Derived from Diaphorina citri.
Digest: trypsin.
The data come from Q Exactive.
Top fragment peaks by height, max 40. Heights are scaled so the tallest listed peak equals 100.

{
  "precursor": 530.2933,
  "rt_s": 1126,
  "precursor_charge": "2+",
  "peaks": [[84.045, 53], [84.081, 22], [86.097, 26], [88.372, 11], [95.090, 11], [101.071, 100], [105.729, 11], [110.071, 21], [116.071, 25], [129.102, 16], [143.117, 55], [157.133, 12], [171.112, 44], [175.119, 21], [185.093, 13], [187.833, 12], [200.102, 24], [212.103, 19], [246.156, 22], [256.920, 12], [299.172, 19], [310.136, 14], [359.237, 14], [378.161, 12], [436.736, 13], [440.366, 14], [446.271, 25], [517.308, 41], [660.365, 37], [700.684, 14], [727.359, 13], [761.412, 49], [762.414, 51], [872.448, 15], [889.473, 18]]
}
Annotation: 175.119 y1 +R | 246.156 y2 +A | 359.237 y3 +L | 446.271 y4 +S | 517.308 y5 +A | 660.365 y6 +E(me) | 761.412 y7 +T | 889.473 y8 +Q | 171.112 b2 +VA | 299.172 b3 +Q | 872.448 y8-NH3 | 143.117 a2 | 200.102 AQ internal | 84.045 imm. Q-NH3 | 86.097 imm. L/I | 101.071 imm. Q
Proposed sequence: VAQTE(me)ASLAR, 90%
Mods: methylation on E5
Theoretical neutral mass: 1058.5720 Da
Precursor error: +0.0 ppm
Explained intensity: 64%
Bond coverage: 8 of 9
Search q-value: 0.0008
Protein: Myosin heavy chain, muscle-like (LOC103512418, A0A3Q0IZQ4)
Residues: 202-211
Species: Diaphorina citri
Precursor neutral mass: 1058.572 Da
Order taken from the database: V1-A2